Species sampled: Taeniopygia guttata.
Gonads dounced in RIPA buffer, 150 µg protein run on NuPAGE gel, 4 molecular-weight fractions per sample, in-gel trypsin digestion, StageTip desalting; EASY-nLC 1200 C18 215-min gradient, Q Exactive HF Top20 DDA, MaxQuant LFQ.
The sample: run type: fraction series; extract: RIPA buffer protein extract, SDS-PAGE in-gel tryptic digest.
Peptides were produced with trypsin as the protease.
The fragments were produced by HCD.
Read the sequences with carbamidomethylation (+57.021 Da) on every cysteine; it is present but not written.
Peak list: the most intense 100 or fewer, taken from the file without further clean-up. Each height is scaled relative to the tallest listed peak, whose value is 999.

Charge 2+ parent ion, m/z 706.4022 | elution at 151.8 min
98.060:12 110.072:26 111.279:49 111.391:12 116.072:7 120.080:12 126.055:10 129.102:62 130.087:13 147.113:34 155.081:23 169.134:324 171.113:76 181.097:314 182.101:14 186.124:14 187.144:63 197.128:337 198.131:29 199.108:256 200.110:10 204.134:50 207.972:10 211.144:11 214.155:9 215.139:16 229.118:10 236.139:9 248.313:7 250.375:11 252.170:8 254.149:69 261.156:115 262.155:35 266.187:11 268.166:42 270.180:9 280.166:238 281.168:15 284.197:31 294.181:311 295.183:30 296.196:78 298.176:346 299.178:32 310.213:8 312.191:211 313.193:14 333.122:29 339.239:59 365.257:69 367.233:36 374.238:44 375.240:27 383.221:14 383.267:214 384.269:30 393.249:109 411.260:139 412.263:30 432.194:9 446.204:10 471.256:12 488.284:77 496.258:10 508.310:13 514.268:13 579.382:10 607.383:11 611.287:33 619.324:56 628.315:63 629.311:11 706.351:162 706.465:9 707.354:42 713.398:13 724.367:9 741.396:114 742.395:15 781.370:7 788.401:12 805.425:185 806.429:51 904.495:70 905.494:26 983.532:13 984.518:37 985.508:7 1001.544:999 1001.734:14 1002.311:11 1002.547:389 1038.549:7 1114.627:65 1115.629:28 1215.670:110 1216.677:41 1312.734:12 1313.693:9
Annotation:
* 147.113 = y1
* 204.134 = y2
* 261.156 = y3
* 374.238 = y4
* 488.284 = y5
* 619.324 = y6
* 805.425 = y8
* 904.495 = y9
* 1001.544 = y10
* 1114.627 = y11
* 1215.670 = y12
* 1312.734 = y13
* 197.128 = b2
* 298.176 = b3
* 411.260 = b4
* 508.310 = b5
* 607.383 = b6
* 129.102 = y1-H2O
* 130.087 = y1-NH3
* 186.124 = y2-H2O
* 471.256 = y5-NH3
* 788.401 = y8-NH3
* 983.532 = y10-H2O
* 984.518 = y10-NH3
* 280.166 = b3-H2O
* 393.249 = b4-H2O
* 169.134 = a2
* 270.180 = a3
* 383.267 = a4
* 579.382 = a6
* 171.113 = IG internal
* 181.097 = PT-H2O internal
* 187.144 = TL-CO internal
* 199.108 = PT internal
* 211.144 = LP internal
* 215.139 = TL internal
* 294.181 = PTL-H2O internal
* 296.196 = PVV internal
* 310.213 = LPV internal
* 312.191 = PTL internal
* 333.122 = SMN internal
* 432.194 = VSMN internal
* 446.204 = SMNI internal
* 514.268 = PVVSM internal
* 628.315 = PVVSMN internal
* 182.101 = PT-H2O internal 13C
* 198.131 = b2 13C
* 200.110 = PT internal 13C
* 281.168 = b3-H2O 13C
* 295.183 = PTL-H2O internal 13C
* 299.178 = b3 13C
* 313.193 = PTL internal 13C
* 384.269 = a4 13C
* 412.263 = b4 13C
* 806.429 = y8 13C
* 905.494 = y9 13C
* 1002.547 = y10 13C
* 1115.629 = y11 13C
* 1216.677 = y12 13C
Rank 1: VPTLPVVSMNIGGK (near certain)
Calculated mass: 1410.7905 Da | Error: -0.4 ppm | Cleavages seen: 12 of 13 | Species: Taeniopygia guttata | Neutral mass: 1410.790 Da